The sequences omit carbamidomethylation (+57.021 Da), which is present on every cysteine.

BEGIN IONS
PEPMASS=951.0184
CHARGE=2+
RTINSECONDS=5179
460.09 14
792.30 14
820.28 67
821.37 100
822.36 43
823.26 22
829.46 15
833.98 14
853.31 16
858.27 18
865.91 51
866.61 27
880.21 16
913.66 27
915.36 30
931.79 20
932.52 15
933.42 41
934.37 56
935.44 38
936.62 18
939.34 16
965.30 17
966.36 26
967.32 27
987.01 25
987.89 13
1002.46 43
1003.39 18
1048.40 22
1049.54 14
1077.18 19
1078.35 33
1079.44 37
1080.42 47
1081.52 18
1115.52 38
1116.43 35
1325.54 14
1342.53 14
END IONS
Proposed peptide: LELSDNIISGGLEVLAEK at M+1
Probability: 0.45
Assignments: 460.09 y4, 858.27 y8, 915.36 y9, 1002.46 y10, 1115.52 y11, 1342.53 y13, 829.46 y16++, 880.21 b8-H2O, 967.32 b9-H2O, 1003.39 y10 iso1

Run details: Cleaved with trypsin. These are CID spectra. Expect fragment mass errors of up to 0.5 m/z.